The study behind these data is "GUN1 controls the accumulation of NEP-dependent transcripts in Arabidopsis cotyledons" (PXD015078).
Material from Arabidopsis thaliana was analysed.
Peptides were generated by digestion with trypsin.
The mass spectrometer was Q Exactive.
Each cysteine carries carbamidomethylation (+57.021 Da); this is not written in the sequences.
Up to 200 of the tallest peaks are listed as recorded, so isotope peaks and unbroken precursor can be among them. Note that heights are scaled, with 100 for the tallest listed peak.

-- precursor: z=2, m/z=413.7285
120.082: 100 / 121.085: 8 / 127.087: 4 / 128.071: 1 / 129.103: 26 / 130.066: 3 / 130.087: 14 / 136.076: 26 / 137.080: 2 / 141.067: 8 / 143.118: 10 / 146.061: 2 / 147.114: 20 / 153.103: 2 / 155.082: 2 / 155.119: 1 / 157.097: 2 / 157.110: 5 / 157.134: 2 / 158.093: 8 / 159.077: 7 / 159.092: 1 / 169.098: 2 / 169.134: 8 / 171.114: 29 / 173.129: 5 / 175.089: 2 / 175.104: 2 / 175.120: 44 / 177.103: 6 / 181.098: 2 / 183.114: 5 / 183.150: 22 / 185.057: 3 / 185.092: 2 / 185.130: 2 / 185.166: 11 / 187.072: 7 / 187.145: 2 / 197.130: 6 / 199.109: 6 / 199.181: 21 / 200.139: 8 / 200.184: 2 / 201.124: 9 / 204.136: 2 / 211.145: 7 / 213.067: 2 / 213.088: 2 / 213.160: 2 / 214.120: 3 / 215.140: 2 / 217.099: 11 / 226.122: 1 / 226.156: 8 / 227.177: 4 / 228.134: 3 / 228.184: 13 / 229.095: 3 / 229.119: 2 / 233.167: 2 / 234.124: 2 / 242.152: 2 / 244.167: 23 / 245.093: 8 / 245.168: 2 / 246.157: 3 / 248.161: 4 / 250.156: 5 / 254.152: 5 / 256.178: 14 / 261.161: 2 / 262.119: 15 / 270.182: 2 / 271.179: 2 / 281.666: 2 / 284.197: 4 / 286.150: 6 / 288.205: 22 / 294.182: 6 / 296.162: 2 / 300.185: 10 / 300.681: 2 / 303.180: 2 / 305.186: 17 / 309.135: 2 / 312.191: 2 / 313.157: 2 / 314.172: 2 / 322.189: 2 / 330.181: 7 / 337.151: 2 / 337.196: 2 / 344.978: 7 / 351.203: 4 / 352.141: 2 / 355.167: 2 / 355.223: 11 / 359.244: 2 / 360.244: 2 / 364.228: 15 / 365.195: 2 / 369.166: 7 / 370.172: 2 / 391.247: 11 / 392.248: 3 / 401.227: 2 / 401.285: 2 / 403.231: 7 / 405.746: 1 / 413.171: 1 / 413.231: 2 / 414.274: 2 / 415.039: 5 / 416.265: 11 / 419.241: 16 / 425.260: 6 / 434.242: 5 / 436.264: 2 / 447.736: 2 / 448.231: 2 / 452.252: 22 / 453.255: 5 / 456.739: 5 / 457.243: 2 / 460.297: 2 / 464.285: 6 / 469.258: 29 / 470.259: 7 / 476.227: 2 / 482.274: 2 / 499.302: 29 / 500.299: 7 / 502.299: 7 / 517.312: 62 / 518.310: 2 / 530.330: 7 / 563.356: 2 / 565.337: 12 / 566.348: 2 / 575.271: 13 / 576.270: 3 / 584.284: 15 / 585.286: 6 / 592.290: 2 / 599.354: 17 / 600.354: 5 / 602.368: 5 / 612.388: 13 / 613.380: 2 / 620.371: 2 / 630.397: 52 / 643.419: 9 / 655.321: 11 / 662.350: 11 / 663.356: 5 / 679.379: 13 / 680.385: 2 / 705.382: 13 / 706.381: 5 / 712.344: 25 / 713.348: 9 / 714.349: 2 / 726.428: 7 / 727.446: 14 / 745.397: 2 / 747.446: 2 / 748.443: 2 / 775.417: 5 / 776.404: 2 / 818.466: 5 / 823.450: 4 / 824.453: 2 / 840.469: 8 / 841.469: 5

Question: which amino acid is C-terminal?
K = lysine.

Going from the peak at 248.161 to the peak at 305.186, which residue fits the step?
The step is 57.025; glycine (G) has residue mass 57.021 and matches it.

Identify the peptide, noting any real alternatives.
FNIFGTK
Match probability: 0.99

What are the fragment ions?
147.114: y1, 248.161: y2, 305.186: y3, 452.252: y4, 565.337: y5, 679.379: y6, 262.119: b2, 129.103: y1-H2O, 130.087: y1-NH3, 434.242: y4-H2O, 662.350: y6-NH3, 245.093: b2-NH3, 234.124: a2, 120.082: immonium F, 121.085: immonium F 13C, 453.255: y4 13C, 663.356: y6-NH3 13C, 680.385: y6 13C

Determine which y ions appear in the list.
y1, y2, y3, y4, y5 and y6.

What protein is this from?
Dentin sialophosphoprotein-like protein (T5N23_120, Q9M1S4), residues 752 to 758 (shared; other genes: 2).

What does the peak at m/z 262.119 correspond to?
The peak at m/z 262.119 comes from b2, that is, the first 2 residues (FN), charge 1+.